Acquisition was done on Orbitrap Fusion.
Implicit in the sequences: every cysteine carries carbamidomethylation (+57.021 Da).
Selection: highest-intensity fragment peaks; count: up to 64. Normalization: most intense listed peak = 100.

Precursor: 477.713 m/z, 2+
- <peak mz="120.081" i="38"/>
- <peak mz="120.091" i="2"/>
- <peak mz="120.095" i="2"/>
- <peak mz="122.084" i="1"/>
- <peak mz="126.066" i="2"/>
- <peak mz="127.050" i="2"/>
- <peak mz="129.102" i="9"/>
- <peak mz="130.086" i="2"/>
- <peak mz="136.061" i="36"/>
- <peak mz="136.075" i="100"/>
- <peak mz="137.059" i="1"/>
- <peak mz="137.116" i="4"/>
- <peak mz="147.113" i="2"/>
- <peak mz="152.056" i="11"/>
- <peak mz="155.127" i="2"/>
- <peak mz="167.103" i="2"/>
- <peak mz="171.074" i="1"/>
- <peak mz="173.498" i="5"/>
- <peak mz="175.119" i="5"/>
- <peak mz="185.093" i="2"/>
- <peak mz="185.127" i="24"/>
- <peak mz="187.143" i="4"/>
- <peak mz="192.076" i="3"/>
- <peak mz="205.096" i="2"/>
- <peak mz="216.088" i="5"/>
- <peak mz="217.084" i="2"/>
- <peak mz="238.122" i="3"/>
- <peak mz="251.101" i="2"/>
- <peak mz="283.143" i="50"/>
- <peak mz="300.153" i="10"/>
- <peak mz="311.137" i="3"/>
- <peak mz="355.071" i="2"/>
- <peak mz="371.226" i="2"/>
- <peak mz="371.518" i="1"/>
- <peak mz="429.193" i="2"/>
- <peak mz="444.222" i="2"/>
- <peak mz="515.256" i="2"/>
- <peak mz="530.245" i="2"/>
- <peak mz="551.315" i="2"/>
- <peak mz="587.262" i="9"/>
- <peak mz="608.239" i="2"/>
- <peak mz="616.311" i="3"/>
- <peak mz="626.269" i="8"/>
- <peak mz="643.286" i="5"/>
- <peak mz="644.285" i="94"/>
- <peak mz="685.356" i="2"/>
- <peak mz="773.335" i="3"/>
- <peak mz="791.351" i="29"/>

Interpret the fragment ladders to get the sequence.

The precursor, m/z 477.713 with charge state 2+, has neutral mass 953.411 Da.

y ladder as read from the C-terminus, with water plus a proton (19.018) as the base:
y1 185.127: +166.109 = R(+10.01)
y2 300.153: +115.026 = D
y3 429.193: +129.040 = E
y4 530.245: +101.052 = T
y5 587.262: +57.017 = G
y6 644.285: +57.023 = G
y7 791.351: +147.066 = F
Beyond the last y ion, up to the whole peptide (MH+): 163.07 = Y

Matched to YFGGTEDR[Label:13C(6)15N(4)], 953.412 Da calc.

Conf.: 99%
Annotation: imm(F) 120.08 | imm(Y) 136.08 | y1 185.13 | internal FG 205.10 | a2 283.14 | y2 300.15 | b2 311.14 | y3 429.19 | y4 530.25 | y5 587.26 | y6-H2O 626.27 | y6 644.29 | y7-H2O 773.34 | y7 791.35